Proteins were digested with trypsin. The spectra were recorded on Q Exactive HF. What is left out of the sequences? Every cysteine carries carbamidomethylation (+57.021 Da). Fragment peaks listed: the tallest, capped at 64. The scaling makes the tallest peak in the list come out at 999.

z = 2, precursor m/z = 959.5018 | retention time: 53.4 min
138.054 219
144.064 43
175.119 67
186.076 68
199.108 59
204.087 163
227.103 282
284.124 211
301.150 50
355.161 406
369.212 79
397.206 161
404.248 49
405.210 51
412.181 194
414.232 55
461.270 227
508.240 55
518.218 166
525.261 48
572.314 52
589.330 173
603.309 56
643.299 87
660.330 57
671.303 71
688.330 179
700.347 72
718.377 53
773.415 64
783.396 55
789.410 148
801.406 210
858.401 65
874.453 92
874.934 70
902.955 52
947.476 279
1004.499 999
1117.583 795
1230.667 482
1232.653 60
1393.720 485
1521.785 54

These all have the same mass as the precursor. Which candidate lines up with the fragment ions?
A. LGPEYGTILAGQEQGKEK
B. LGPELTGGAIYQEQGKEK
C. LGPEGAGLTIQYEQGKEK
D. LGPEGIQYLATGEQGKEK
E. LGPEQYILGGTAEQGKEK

It's E: LGPEQYILGGTAEQGKEK. Matched b and y ions by option: 8 for A, 8 for B, 10 for C, 9 for D and 17 for E.

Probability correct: 99%
Interpreted peaks: 404.248 = y3, 461.270 = y4, 589.330 = y5, 718.377 = y6, 789.410 = y7, 947.476 = y9, 1004.499 = y10, 1117.583 = y11, 1230.667 = y12, 1393.720 = y13, 1521.785 = y14, 874.453 = y16++, 902.955 = y17++, 397.206 = b4, 525.261 = b5, 688.330 = b6, 801.406 = b7, 508.240 = b5-NH3, 671.303 = b6-NH3, 783.396 = b7-H2O, 369.212 = a4, 660.330 = a6, 773.415 = a7, 199.108 = int PE-CO, 227.103 = int PE, 284.124 = int GPE, 355.161 = int PEQ, 405.210 = int QYI, 412.181 = int GPEQ